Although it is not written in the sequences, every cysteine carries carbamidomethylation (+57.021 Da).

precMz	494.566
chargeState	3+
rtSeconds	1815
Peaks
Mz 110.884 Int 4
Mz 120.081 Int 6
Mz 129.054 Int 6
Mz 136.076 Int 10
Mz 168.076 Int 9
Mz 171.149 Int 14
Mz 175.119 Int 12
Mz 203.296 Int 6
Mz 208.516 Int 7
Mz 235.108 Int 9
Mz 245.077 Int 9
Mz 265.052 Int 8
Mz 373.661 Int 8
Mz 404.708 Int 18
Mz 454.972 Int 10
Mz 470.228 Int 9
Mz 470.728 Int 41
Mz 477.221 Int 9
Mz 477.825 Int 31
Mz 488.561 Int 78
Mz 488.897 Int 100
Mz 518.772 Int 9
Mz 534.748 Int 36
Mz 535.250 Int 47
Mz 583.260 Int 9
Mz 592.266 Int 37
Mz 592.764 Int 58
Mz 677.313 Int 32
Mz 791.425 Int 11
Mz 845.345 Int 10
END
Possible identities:
* QGLDEMYNEARR - secure, 99%
Modified residues: none
Intensity explained: 62%
Taxon: Homo sapiens
Measured neutral mass: 1480.676 Da
Stretches of unproven order: G2-L3, Y7-R11
Peaks accounted for: Y immonium = 136.076 | b2-H2O = 168.076 | y1 = 175.119 | internal DE = 245.077 | y6^2 = 404.708 | y7^2 = 470.228 | precursor-H2O^3 = 488.561 | precursor-NH3^3 = 488.897 | y8^2 = 534.748 | y8^2 iso1 = 535.250 | y9-H2O^2 = 583.260 | y9^2 = 592.266 | y11^2 = 677.313

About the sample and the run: Sample source (organism): Homo sapiens. Digestion: trypsin. Fragmentation used: HCD.